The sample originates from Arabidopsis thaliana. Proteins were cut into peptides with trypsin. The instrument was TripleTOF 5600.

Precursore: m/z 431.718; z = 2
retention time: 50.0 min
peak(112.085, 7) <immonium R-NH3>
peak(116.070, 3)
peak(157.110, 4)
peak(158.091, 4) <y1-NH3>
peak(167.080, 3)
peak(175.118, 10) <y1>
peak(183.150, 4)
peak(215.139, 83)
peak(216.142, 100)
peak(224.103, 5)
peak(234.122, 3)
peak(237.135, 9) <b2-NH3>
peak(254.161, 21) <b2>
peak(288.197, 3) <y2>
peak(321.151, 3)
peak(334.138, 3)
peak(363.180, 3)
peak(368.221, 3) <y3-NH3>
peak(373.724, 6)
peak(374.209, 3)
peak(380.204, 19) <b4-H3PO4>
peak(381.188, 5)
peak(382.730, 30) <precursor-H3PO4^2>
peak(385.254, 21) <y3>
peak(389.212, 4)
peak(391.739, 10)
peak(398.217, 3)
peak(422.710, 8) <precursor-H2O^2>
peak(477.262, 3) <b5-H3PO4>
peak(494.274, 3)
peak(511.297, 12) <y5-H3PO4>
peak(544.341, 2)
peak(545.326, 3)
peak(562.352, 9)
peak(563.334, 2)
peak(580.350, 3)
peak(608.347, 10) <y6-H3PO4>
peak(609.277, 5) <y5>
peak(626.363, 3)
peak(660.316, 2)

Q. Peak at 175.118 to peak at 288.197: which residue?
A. The gap equals 113.079 and corresponds to leucine or isoleucine (L/I), which has a residue mass of 113.084.

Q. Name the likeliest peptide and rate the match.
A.
#1 RPGS(ph)PIR (0.99)

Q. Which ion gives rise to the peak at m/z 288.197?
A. The peak at m/z 288.197 comes from y2, that is, the last 2 residues (IR), charge 1+.

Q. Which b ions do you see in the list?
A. b2.

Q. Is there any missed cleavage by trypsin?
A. None present.